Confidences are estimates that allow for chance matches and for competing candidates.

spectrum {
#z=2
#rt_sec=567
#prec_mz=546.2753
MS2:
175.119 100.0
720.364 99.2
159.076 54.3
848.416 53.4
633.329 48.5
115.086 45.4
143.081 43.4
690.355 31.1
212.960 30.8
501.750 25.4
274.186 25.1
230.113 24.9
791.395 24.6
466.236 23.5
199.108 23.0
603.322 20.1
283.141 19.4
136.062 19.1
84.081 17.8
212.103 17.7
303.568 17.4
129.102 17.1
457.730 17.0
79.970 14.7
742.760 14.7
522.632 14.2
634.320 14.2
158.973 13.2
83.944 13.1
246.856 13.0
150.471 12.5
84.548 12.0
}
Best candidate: AATGASGTNSVR - secure, 99%
PTMs: none
Formula: C42H74N16O18
Theoretical neutral mass: 1090.5367 Da
Matched intensity: 66%
Protein: Probable D-lactate dehydrogenase, mitochondrial (LDHD, A0AAA9SMC1)
Location: 168-179
Protein's organism: Bos taurus
Measured neutral mass: 1090.536 Da
Cleavage: one end was not made by the enzyme
Order not shown by the fragments: G7-S10
Annotation:
115.086,a2
143.081,b2
159.076,int TG
175.119,y1
212.103,int ATG-H2O
230.113,int ATG
274.186,y2
283.141,b4-H2O
466.236,y10-H2O++
501.750,y11-H2O++
633.329,y6
720.364,y7
791.395,y8
848.416,y9

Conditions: Source organism: Bos taurus. The sample: strain: German Holstein; material: kidney cortex and medulla; medium: total mixed ration, 15% crude protein. Digested with trypsin. These spectra were measured on Q Exactive HF.